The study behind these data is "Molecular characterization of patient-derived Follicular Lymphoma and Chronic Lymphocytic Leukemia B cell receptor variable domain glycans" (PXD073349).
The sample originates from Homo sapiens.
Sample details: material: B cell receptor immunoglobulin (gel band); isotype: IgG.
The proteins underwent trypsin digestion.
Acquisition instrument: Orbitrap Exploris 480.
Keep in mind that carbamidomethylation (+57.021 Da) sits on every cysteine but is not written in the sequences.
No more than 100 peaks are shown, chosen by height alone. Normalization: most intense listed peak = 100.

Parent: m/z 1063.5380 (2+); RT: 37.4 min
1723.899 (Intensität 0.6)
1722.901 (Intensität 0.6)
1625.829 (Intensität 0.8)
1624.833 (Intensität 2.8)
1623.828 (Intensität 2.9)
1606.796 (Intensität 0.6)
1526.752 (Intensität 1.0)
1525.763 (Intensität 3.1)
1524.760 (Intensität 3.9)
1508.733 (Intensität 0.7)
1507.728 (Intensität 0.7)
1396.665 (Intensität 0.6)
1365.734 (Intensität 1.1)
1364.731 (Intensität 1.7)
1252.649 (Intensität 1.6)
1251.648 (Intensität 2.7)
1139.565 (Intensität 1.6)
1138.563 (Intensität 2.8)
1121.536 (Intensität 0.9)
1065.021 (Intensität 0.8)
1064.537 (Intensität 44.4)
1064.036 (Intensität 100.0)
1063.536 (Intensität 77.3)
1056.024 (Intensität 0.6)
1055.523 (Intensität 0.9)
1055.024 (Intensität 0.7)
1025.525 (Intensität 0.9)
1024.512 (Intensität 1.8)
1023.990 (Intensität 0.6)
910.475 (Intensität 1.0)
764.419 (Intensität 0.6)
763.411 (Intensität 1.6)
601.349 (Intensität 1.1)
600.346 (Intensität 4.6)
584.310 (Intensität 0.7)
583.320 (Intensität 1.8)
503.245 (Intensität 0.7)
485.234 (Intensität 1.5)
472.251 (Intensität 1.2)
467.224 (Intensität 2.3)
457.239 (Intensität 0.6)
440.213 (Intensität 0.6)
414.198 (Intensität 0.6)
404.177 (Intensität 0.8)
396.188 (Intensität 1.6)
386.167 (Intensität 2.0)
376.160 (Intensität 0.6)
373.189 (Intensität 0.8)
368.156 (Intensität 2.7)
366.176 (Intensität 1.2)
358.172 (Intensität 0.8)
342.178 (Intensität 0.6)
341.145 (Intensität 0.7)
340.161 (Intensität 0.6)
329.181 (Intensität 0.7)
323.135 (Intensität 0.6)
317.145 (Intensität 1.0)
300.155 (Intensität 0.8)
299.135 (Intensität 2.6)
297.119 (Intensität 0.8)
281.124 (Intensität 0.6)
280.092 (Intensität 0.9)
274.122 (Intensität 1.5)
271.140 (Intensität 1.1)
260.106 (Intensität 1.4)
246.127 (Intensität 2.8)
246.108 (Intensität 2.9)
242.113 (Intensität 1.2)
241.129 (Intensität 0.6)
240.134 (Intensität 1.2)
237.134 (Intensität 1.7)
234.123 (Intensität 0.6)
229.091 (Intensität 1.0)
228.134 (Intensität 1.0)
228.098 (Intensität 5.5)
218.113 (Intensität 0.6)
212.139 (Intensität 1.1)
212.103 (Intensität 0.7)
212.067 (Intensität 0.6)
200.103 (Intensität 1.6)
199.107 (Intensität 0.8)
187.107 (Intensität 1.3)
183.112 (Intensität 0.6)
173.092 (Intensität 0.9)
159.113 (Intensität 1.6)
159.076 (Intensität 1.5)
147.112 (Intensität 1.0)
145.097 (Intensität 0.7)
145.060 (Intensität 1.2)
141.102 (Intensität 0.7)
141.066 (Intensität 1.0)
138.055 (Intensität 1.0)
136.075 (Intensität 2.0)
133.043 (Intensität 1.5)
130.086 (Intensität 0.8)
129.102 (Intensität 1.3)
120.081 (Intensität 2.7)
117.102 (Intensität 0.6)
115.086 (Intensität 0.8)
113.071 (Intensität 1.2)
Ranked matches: {"SGTASVVCLLNNFYPREAK": "confident, 99%"}
Mods: only the fixed ones | Elemental formula: C93H148N26O29S | Calculated mass: 2125.0626 Da | Precursor mass error: -0.6 ppm | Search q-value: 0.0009 | Residues the ladder does not order: S1-G2, P15-A18
Marked peaks:
mz,ion
147.112,y1
600.346,y5
763.411,y6
910.475,y7
1024.512,y8
1138.563,y9
1251.648,y10
1364.731,y11
1524.760,y12
1623.828,y13
1722.901,y14
145.060,b2
246.108,b3
317.145,b4
404.177,b5
503.245,b6
129.102,y1-H2O
130.086,y1-NH3
329.181,y3-H2O
583.320,y5-NH3
1121.536,y9-NH3
1507.728,y12-NH3
1606.796,y13-NH3
228.098,b3-H2O
299.135,b4-H2O
386.167,b5-H2O
485.234,b6-H2O
218.113,a3
1055.024,precursor-NH3(2+)
1063.536,precursor(2+)
141.066,int. GT-H2O
145.097,int. TA-CO
159.076,int. GT
159.113,int. SV-CO
173.092,int. TA
187.107,int. SV
228.134,int. LN
229.091,int. NN
246.127,int. CL-CO
260.106,int. VC
274.122,int. CL
342.178,int. LNN
373.189,int. VCL
376.160,int. NNF
120.081,F immonium
133.043,C(cam) immonium
136.075,Y immonium
601.349,y5 M+1
764.419,y6 M+1
1055.523,precursor-NH3(2+) M+1
1056.024,precursor-NH3(2+) M+2
1064.036,precursor(2+) M+1
1064.537,precursor(2+) M+2
1139.565,y9 M+1
1252.649,y10 M+1
1365.734,y11 M+1
1508.733,y12-NH3 M+1
1525.763,y12 M+1
1624.833,y13 M+1
1625.829,y13 M+2
1723.899,y14 M+1